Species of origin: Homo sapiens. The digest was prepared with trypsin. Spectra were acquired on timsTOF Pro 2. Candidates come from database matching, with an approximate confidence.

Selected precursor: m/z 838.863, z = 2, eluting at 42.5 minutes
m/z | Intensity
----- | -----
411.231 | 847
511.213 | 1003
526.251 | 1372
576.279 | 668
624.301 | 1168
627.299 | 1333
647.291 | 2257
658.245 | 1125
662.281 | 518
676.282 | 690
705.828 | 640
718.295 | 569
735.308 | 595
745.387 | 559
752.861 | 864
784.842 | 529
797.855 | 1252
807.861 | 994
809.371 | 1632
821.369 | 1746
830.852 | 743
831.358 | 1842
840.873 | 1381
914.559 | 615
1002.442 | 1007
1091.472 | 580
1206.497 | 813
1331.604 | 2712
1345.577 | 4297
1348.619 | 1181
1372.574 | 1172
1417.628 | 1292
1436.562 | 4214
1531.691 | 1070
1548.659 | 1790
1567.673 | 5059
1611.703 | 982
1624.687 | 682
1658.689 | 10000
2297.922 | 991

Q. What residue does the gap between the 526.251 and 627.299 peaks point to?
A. Gap 101.048: threonine (T), residue mass 101.048.

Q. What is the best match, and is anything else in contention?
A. QIGGDGM[+15.9949]M[+15.9949]DITDTYK
Estimated confidence: confident

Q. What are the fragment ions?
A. y3 = 411.231, b6-NH3 = 511.213, y4 = 526.251, y5 = 627.299, b7-NH3 = 658.245, y13^2+ = 718.295, y8 = 1002.442, y10 = 1206.497, y14 = 1548.659